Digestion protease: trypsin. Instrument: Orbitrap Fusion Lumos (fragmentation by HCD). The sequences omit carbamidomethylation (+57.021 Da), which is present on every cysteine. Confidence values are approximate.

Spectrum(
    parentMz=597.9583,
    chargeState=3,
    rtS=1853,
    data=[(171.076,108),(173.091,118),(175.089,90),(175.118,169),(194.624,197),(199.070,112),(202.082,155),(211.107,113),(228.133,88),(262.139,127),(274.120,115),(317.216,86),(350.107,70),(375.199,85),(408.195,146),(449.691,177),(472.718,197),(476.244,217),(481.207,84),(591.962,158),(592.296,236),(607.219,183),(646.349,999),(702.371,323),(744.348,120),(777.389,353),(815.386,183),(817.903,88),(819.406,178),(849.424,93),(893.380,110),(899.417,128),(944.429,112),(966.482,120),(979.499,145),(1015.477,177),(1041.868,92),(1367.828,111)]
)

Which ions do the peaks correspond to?
173.091 b2 | 175.118 y1 | 375.199 y3 | 408.195 b9^2+ | 472.718 b10^2+ | 476.244 y4 | 646.349 y6 | 744.348 b8 | 777.389 y7 | 815.386 b9 | 944.429 b10

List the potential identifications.
- TADKAADAAEAMGITAER: 0.99

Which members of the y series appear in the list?
y1, y3, y4, y6 and y7.

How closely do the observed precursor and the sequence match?
We calculate m/z 597.9562, so the error is +3.5 ppm.